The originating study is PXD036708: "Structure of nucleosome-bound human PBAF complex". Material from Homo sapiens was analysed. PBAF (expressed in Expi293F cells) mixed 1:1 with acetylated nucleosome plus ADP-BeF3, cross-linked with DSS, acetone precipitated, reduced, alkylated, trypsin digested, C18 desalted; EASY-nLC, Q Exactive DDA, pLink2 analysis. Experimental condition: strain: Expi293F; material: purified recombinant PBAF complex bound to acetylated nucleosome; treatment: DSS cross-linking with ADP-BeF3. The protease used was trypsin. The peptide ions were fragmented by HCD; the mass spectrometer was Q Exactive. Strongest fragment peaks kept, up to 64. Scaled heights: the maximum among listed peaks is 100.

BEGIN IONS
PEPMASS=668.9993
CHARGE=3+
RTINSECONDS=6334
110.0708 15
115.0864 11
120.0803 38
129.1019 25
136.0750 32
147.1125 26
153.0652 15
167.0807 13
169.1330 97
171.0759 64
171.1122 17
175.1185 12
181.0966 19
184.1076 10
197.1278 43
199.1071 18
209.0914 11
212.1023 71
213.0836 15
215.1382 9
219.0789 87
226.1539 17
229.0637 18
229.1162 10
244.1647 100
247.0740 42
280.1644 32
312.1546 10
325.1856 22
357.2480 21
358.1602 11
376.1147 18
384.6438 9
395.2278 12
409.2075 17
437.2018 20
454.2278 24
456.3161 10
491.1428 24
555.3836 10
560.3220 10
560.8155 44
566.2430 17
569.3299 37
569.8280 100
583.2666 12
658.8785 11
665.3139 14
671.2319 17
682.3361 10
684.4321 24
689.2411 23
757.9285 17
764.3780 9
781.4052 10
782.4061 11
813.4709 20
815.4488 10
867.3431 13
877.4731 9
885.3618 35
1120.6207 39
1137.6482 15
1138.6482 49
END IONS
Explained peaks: [(147.1125, "y1"), (244.1647, "y2"), (357.2480, "y3"), (456.3161, "y4"), (555.3836, "y5"), (684.4321, "y6"), (813.4709, "y7"), (1120.6207, "y10"), (560.8155, "y10(2+)"), (658.8785, "y12(2+)"), (757.9285, "y14(2+)"), (815.4488, "y15(2+)"), (247.0740, "b2"), (376.1147, "b3"), (491.1428, "b4"), (689.2411, "b6"), (885.3618, "b8"), (129.1019, "y1-H2O"), (226.1539, "y2-H2O"), (229.0637, "b2-H2O"), (671.2319, "b6-H2O"), (867.3431, "b8-H2O"), (219.0789, "a2"), (358.1602, "int. EEV"), (395.2278, "int. PTPV"), (437.2018, "int. PN(-17.03)IE"), (566.2430, "int. PN(-17.03)IEE"), (665.3139, "int. PN(-17.03)IEEV")]
Top hit: DMEDPTPVPN(-17.03)IEEVVLPK, probability 0.70
Observed mass: 2003.976 Da